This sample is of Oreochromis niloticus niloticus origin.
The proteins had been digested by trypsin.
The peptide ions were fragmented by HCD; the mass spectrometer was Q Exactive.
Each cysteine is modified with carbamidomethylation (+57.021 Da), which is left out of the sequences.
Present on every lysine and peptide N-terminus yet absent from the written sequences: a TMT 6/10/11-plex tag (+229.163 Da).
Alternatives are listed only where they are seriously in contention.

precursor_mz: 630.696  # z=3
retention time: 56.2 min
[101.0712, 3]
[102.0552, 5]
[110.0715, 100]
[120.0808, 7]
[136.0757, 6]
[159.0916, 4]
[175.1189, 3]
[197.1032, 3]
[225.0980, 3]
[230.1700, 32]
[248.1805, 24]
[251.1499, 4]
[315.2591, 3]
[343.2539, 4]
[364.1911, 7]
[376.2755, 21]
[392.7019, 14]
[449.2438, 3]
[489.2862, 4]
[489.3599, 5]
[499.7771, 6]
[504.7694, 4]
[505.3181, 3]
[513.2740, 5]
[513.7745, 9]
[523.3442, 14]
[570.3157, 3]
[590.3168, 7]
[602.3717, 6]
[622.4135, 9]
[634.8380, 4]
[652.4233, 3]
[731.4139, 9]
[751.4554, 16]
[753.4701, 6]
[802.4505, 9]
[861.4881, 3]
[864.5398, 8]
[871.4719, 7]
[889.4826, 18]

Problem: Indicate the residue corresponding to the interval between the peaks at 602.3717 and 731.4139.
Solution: Gap 129.0422: glutamate (E), residue mass 129.0426.

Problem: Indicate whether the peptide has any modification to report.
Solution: No, none.

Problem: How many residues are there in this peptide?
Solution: Length: 13 residues.

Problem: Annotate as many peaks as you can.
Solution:
ion	m/z
y1	376.2755
y2	523.3442
y3	622.4135
y4	751.4554
y5	864.5398
b3	489.2862
b4	602.3717
b5	731.4139
b6	802.4505
b7	889.4826
b8++	513.7745
b9++	570.3157
b10++	634.8380
b7-H2O	871.4719
b8-H2O++	504.7694
a7	861.4881
internal-SH-CO	197.1032
internal-SH	225.0980
internal-HL	251.1499
immonium E	102.0552
immonium H	110.0715
immonium F	120.0808
tag ion	230.1700

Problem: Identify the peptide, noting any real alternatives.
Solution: {"TGTLEASHLEVFK": 0.99}

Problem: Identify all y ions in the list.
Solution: y1, y2, y3, y4 and y5.